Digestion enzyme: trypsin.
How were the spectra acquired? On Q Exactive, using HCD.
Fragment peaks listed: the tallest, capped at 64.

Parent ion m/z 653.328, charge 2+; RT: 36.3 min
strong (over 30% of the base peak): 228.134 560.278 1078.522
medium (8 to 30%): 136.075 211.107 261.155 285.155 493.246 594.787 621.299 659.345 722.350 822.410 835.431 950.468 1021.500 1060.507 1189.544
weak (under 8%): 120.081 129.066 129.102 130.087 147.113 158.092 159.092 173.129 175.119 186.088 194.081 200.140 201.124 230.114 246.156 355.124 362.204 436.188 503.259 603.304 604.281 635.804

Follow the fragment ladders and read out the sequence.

The precursor is at m/z 653.328, its charge is 2+, and its neutral mass is 1304.641 Da.

y series, C-terminal end first, starting from the mass of water plus a proton (19.018):
y1 147.113: +128.095 = K
y2 261.155: +114.042 = N
y3 362.204: +101.049 = T
y4 493.246: +131.042 = M
y5 621.299: +128.053 = Q
y6 722.350: +101.051 = T
y7 835.431: +113.081 = L/I
y8 950.468: +115.037 = D
y9 1021.500: +71.032 = A
y10 1078.522: +57.022 = G
Final y -> MH+: 227.13 = a gap consistent with A + R, or L/I + N, or Q + V

b ions in order from the N-terminus, measured from a proton (1.007):
b2 228.134: +227.127 = a gap consistent with A + R, or L/I + N, or Q + V
b3 285.155: +57.021 = G

That gives <gap 227.127>GADLTQMTNK; these steps do not settle the rest. Read L as L or I.

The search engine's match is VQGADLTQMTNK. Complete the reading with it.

VQ weighs 227.127, for the gap of 227.127.
Total: 1304.639 Da calculated, 1304.641 Da from the precursor.

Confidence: confident, 99%
Explained peaks: y1 (147.113); y2 (261.155); y3 (362.204); y4 (493.246); y5 (621.299); y6 (722.350); y7 (835.431); y8 (950.468); y9 (1021.500); y10 (1078.522); b2 (228.134); b3 (285.155); y1-18 (129.102); y1-17 (130.087); y5-17 (604.281); y10-18 (1060.507); y11-17 (1189.544); y11-18^2+ (594.787); b2-17 (211.107); a2 (200.140); internal-GA (129.066); internal-QG-28 (158.092); internal-QG (186.088); internal-TQ (230.114)